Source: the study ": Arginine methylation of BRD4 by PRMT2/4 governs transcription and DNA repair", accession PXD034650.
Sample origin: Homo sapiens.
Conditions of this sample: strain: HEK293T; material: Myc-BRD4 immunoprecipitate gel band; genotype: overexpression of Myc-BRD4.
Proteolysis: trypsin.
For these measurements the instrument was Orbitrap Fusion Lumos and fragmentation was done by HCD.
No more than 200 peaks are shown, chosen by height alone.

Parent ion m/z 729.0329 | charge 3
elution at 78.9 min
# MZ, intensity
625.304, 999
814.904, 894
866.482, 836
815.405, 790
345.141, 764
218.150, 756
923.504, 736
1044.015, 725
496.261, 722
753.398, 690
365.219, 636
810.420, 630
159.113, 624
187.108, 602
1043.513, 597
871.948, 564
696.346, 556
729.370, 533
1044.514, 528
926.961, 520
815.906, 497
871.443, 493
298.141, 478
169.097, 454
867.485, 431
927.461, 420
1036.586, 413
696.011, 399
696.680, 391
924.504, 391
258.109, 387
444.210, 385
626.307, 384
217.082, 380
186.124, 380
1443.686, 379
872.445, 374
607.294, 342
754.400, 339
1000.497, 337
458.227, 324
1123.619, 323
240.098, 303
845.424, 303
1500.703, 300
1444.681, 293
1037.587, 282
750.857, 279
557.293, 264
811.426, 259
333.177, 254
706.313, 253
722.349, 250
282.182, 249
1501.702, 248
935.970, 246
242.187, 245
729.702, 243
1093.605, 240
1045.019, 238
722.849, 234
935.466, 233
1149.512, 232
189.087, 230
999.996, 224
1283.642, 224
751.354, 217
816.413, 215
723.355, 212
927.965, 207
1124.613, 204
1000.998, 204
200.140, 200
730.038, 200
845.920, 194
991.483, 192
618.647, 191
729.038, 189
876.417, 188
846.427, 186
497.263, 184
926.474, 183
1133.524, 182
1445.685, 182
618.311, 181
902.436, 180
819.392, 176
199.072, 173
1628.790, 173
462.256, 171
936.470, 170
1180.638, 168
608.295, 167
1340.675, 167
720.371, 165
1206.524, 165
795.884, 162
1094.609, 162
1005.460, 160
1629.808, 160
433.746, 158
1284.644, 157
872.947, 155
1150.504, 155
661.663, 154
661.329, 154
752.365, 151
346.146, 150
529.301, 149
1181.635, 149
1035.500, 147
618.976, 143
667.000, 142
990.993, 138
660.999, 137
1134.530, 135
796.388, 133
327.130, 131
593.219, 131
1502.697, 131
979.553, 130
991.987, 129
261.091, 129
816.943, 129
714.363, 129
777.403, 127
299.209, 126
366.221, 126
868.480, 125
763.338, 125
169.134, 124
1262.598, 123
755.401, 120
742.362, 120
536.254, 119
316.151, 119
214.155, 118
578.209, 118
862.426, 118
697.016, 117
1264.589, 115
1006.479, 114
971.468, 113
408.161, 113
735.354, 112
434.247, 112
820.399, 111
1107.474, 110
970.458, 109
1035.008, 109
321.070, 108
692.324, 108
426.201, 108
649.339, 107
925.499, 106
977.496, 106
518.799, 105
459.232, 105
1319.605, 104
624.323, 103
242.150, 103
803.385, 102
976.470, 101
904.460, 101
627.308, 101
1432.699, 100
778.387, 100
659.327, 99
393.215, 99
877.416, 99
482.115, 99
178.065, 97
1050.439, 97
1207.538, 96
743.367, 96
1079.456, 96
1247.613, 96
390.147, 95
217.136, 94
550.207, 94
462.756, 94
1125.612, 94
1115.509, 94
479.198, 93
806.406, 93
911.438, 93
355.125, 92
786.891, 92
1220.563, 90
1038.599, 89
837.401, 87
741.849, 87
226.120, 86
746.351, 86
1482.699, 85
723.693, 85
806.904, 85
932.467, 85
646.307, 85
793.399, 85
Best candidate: VSEQLK(cam)C(cam)C(cam)SGILKEMFAK - 0.60 or VSEQLKC(cam)C(cam)SGILK(cam)EMFAK - 0.15 or something unlisted - 0.25
The fragments leave the site open.
Neutral mass: 2184.077 Da
Labelled peaks under the best match: 159.11 a(2), 169.10 b(2)-H2O, 187.11 b(2), 189.09 internal-SE-CO, 199.07 internal-SE-H2O, 200.14 y(2)-H2O, 214.16 internal-QL-CO, 217.08 internal-SE, 218.15 y(2), 240.10 internal-EQ-H2O, 242.15 internal-QL, 242.19 internal-LK, 258.11 internal-EQ, 261.09 internal-EM, 298.14 b(3)-H2O, 299.21 internal-LK(cam), 316.15 b(3), 321.07 internal-C(cam)C(cam), 327.13 internal-SEQ-H2O, 345.14 internal-SEQ, 346.15 internal-SEQ isotope, 365.22 y(3), 366.22 y(3) isotope, 390.15 internal-EMF-H2O, 408.16 internal-EMF, 426.20 b(4)-H2O, 433.75 y(7)^2, 434.25 y(7)^2 isotope, 444.21 b(4), 458.23 internal-SEQL, 459.23 internal-SEQL isotope, 479.20 internal-EMFA, 496.26 y(4), 497.26 y(4) isotope, 518.80 y(9)^2, 529.30 a(5), 536.25 internal-KEMF, 557.29 b(5), 593.22 internal-K(cam)C(cam)C(cam)S, 607.29 y(5)-H2O, 608.30 y(5)-H2O isotope, 625.30 y(5), 626.31 y(5) isotope, 627.31 y(5) 2nd isotope, 667.00 y(16)^3, 696.01 y(17)^3, 696.35 y(17)^3 isotope, 696.68 y(17)^3 2nd isotope, 697.02 y(17)^3 3rd isotope, 722.35 y(12)^2, 722.85 y(12)^2 isotope, 723.36 y(12)^2 2nd isotope, 729.04 p^3, 753.40 y(6), 754.40 y(6) isotope, 755.40 y(6) 2nd isotope, 814.90 y(13)^2, 815.41 y(13)^2 isotope, 815.91 y(13)^2 2nd isotope, 816.41 y(13)^2 3rd isotope, 845.42 b(14)^2, 845.92 b(14)^2 isotope, 846.43 b(14)^2 2nd isotope, 866.48 y(7), 867.49 y(7) isotope, 871.44 y(14)^2, 871.95 y(14)^2 isotope, 872.45 y(14)^2 2nd isotope, 872.95 y(14)^2 3rd isotope, 902.44 b(7), 926.47 y(15)-H2O^2, 926.96 y(15)-NH3^2, 927.46 y(15)-NH3^2 isotope, 927.97 y(15)-NH3^2 2nd isotope, 935.47 y(15)^2, 935.97 y(15)^2 isotope, 936.47 y(15)^2 2nd isotope, 979.55 y(8), 990.99 y(16)-H2O^2, 991.48 y(16)-NH3^2, 991.99 y(16)-NH3^2 isotope, 1000.00 y(16)^2, 1000.50 y(16)^2 isotope, 1001.00 y(16)^2 2nd isotope, 1035.01 y(17)-NH3^2, 1036.59 y(9), 1037.59 y(9) isotope, 1038.60 y(9) 2nd isotope, 1043.51 y(17)^2, 1044.02 y(17)^2 isotope, 1044.51 y(17)^2 2nd isotope, 1045.02 y(17)^2 3rd isotope, 1123.62 y(10), 1124.61 y(10) isotope, 1125.61 y(10) 2nd isotope, 1149.51 b(9), 1206.52 b(10), 1283.64 y(11), 1284.64 y(11) isotope, 1319.61 b(11), 1432.70 b(12), 1443.69 y(12), 1444.68 y(12) isotope, 1445.69 y(12) 2nd isotope, 1628.79 y(13)